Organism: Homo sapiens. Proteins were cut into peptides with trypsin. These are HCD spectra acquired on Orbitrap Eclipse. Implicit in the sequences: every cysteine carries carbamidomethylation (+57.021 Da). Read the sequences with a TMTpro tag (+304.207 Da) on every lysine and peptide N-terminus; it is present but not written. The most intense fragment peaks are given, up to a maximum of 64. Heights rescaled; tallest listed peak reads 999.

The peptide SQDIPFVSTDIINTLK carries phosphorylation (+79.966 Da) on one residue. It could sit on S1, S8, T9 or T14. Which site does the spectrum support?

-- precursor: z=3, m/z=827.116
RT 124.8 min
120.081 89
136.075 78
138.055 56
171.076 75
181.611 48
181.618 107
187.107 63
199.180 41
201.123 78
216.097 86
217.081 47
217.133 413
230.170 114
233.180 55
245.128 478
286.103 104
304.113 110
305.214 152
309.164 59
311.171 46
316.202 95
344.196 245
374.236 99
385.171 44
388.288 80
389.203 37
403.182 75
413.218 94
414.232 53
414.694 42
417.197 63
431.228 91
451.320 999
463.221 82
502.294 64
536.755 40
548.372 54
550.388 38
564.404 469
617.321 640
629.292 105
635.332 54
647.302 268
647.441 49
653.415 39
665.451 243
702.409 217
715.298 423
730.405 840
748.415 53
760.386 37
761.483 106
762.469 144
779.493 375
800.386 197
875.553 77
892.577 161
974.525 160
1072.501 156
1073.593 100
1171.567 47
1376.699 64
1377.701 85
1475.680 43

b3 at 715.298, b6 at 1072.501 and b7 at 1171.567 can be matched with the modification on S1, but not with it on S8. Judged by b3 at 715.298, b6 at 1072.501 and b7 at 1171.567, the fit is to S1 and not to T9. For y3 at 665.451, b3 at 715.298 and y4 at 779.493, S1 gives a match and placement on T14 gives none. It is on S1, making the peptide S(ph)QDIPFVSTDIINTLK.

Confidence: 0.99
Interpreted peaks:
- 451.320: y1
- 564.404: y2
- 665.451: y3
- 779.493: y4
- 892.577: y5
- 715.298: b3
- 1072.501: b6
- 1171.567: b7
- 647.441: y3-H2O
- 761.483: y4-H2O
- 762.469: y4-NH3
- 875.553: y5-NH3
- 502.294: b2-H3PO4
- 617.321: b3-H3PO4
- 730.405: b4-H3PO4
- 974.525: b6-H3PO4
- 1073.593: b7-H3PO4
- 1376.699: b10-H3PO4
- 187.107: internal VS
- 216.097: internal NT
- 217.081: internal TD
- 217.133: internal PF-CO
- 245.128: internal PF
- 286.103: internal STD-H2O
- 304.113: internal STD
- 344.196: internal PFV
- 403.182: internal VSTD
- 417.197: internal STDI
- 431.228: internal PFVS
- 647.302: internal PFVSTD
- 120.081: imm. F
- 305.214: intact tag
- 1377.701: b10-H3PO4+i